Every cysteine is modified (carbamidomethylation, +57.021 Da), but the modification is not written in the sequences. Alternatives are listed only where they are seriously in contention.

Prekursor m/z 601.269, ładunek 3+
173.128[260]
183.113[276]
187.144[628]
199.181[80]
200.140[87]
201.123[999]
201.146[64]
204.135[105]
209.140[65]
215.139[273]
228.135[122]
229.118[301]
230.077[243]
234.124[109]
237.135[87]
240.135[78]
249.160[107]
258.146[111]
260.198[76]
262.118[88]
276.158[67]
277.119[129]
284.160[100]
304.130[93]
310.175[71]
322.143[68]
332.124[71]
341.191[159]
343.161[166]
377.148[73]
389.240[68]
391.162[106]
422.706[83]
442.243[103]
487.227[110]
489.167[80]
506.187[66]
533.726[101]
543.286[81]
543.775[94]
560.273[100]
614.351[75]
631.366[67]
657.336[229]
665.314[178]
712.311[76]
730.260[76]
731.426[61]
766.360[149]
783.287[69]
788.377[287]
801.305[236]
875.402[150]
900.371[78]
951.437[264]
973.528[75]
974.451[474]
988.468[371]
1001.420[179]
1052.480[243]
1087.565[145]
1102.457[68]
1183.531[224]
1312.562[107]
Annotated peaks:
204.135 y2 +GK
341.191 y3 +H
442.243 y4 +T
543.286 y5 +T
657.336 y6 +N
788.377 y7 +M
951.437 y8 +Y
1052.480 y9 +T
1183.531 y10 +M
1312.562 y11 +E
229.118 b2 +ID
343.161 b3 +N
201.123 a2
377.148 DNF internal
391.162 NFE internal
506.187 DNFE internal
Top hit: IDNFEMTYMNTTHGK
Conf.: 99%
Runners-up: -
Elemental formula: C77H116N20O26S2
Cleavages seen: 12 of 14
Neutral mass: 1800.785 Da
Residues the ladder does not order: I1-D2, G14-K15

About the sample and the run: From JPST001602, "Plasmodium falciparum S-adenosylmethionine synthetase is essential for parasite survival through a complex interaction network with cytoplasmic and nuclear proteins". Recorded for this sample: organism: Plasmodium falciparum; strain: NF54; extract: streptavidin pull-down of biotinylated proteins; method: nanoLC-MS/MS Orbitrap Exploris 480 DDA positive mode. The proteins were cleaved with trypsin. Precursors were fragmented using HCD.